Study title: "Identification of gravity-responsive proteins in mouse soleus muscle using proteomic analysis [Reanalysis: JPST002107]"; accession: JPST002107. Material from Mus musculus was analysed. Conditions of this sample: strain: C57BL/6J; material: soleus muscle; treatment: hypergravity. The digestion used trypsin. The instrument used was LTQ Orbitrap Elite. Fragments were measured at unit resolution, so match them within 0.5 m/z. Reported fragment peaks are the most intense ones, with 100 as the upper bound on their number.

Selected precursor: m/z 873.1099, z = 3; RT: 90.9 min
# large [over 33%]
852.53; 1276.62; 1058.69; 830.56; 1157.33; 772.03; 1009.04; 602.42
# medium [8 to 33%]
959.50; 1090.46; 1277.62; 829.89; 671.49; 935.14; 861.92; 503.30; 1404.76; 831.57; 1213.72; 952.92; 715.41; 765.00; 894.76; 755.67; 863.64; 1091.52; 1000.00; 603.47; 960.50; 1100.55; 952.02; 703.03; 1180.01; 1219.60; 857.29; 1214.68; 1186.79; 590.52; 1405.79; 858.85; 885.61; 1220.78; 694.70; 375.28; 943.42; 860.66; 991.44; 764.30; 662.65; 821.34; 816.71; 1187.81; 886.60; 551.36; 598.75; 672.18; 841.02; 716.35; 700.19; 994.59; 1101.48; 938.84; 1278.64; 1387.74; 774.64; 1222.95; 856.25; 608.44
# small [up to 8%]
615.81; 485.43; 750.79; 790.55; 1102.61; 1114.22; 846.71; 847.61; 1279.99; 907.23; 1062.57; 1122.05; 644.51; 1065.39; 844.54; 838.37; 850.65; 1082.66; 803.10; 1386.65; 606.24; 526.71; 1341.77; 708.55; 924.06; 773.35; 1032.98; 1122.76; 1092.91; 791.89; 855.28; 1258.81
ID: KK[+57.0215]LETDISQIQGEMEDIVQEAR
Posterior probability: 25%
Also possible: K[+57.0215]KLETDISQIQGEMEDIVQEAR (prob. 20%); [+57.0215]-KKLETDISQIQGEMEDIVQEAR (prob. 20%); KKLETD[+57.0215]ISQIQGEMEDIVQEAR (prob. 15%)
What each peak is under the best match:
* 375.28 = y3
* 503.30 = y4
* 602.42 = y5
* 715.41 = y6
* 830.56 = y7
* 959.50 = y8
* 1090.46 = y9
* 1219.60 = y10
* 1276.62 = y11
* 1404.76 = y12
* 703.03 = y12(2+)
* 1100.55 = b9
* 1213.72 = b10
* 1341.77 = b11
* 671.49 = b11(2+)
* 700.19 = b12(2+)
* 829.89 = b14(2+)
* 894.76 = b15(2+)
* 952.02 = b16(2+)
* 1122.05 = b19(2+)
* 1186.79 = b20(2+)
* 1386.65 = y12-H2O
* 1082.66 = b9-H2O
* 885.61 = b7 or b15-H2O(2+)
* 603.47 = y5 iso1
* 716.35 = y6 iso1
* 831.57 = y7 iso1
* 960.50 = y8 iso1
* 1091.52 = y9 iso1
* 1101.48 = b9 iso1
* 1214.68 = b10 iso1
* 1220.78 = y10 iso1
* 1277.62 = y11 iso1
* 1405.79 = y12 iso1